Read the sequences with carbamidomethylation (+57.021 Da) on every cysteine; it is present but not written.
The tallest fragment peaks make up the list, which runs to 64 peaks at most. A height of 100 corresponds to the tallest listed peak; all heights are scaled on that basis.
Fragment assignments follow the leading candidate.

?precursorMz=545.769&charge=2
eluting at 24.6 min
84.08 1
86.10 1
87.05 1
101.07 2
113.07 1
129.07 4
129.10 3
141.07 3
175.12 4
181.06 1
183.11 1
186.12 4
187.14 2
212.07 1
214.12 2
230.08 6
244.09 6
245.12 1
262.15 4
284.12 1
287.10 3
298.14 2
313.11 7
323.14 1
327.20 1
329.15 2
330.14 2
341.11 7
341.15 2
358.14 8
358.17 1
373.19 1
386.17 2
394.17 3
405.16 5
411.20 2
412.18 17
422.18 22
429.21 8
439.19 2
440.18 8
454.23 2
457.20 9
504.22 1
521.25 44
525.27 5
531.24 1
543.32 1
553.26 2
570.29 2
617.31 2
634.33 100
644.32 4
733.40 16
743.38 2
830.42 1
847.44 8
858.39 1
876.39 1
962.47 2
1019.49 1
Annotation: y1+ 175.12, y2+ 262.15, y3+ 422.18, y4+ 521.25, y5+ 634.33, y6+ 733.40, y7+ 847.44, y8+ 962.47, y9+ 1019.49, b2+ 129.07, b3+ 244.09, b4+ 358.14, b5+ 457.20, b6+ 570.29, y2-NH3+ 245.12, y3-NH3+ 405.16, y4-NH3+ 504.22, y5-NH3+ 617.31, y7-NH3+ 830.42, b4-NH3+ 341.11, b5-H2O+ 439.19, b5-NH3+ 440.18, b6-NH3+ 553.26, a2+ 101.07, a4+ 330.14, a5+ 429.21, int(NV-CO) 186.12, int(NV) 214.12, int(DN) 230.08, int(GDN) 287.10, int(NVL) 327.20, int(DNV) 329.15, int(LVC) 373.19, int(GDNV) 386.17, L/I immonium 86.10, N immonium 87.05
Suggested sequence: AGDNVLVCSR - confident
PTMs: only the fixed ones | Elemental formula: C43H75N15O16S | Explained intensity: 82% | Cleavages seen: 9 of 9 | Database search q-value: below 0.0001 | Protein's organism: Pisum sativum | Observed mass: 1089.523 Da | Order taken from the database: none

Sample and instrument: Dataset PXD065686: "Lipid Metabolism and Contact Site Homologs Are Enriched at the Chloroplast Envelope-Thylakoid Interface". The biological material was derived from Lathyrus oleraceus. Pea chloroplasts were lysed, and membranes were separated on discontinuous then continuous sucrose gradients. Fractions were TCA-precipitated, gel-loaded and digested in-gel with trypsin. Peptides were run by nano-LC-MS/MS on a CSH C18 column with an Orbitrap Eclipse and searched with Mascot. Recorded for this sample: material: chloroplast membrane fraction; extract: sucrose gradient membrane fraction, in-gel tryptic digest. Digestion protease: trypsin. The data come from Orbitrap Eclipse.